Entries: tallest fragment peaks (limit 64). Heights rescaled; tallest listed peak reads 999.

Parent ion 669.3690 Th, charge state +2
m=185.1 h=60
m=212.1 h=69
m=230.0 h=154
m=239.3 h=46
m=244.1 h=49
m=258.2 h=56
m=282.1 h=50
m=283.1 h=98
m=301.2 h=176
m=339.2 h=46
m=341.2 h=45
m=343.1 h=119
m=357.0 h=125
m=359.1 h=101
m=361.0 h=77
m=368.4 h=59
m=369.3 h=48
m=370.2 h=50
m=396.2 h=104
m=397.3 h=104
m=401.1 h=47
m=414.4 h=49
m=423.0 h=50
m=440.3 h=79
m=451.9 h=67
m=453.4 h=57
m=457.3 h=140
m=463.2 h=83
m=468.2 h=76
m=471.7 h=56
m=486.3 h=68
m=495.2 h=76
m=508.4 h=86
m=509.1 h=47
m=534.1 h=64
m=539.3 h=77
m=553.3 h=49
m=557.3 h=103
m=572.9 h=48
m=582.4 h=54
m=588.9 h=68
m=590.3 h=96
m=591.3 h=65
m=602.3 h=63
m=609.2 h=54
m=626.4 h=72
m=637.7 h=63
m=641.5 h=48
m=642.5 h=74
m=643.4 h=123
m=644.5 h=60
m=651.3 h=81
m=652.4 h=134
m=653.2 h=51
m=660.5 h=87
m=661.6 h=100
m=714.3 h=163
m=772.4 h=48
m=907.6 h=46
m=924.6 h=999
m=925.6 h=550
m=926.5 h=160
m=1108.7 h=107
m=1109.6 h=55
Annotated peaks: 457.3: y_4; 643.4: y_5 +W; 714.3: y_6 +A; 924.6: y_8 +PL; 1108.7: y_10 +AI; 230.0: b_2 +QT; 301.2: b_3 +A; 343.1: y_3-NH3; 440.3: y_4-NH3; 626.4: y_5-NH3; 907.6: y_8-NH3; 212.1: b_2-H2O; 283.1: b_3-H2O; 396.2: b_4-H2O; 660.5: p-H2O^2; 644.5: y_5 iso1; 925.6: y_8 iso1; 1109.6: y_10 iso1
Proposed sequence: QTAIPLAWPANR (prob. 0.99)
Calculated monoisotopic mass: 1336.7252 Da; Mass error: -1.3 ppm; Matched intensity: 50%; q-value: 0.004; Observed mass: 1336.723 Da

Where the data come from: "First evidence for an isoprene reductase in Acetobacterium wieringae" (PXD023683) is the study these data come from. Recorded for this sample: organism: enrichment culture (Acetobacterium wieringae and Comamonas sp.); material: cells; medium: H2/bicarbonate minimal medium; treatment: isoprene; time: 10 days. Proteins were proteolysed with trypsin. Spectra were recorded on Orbitrap Fusion Lumos using HCD fragmentation. Fragment masses are of low resolution, good to about 0.5 m/z.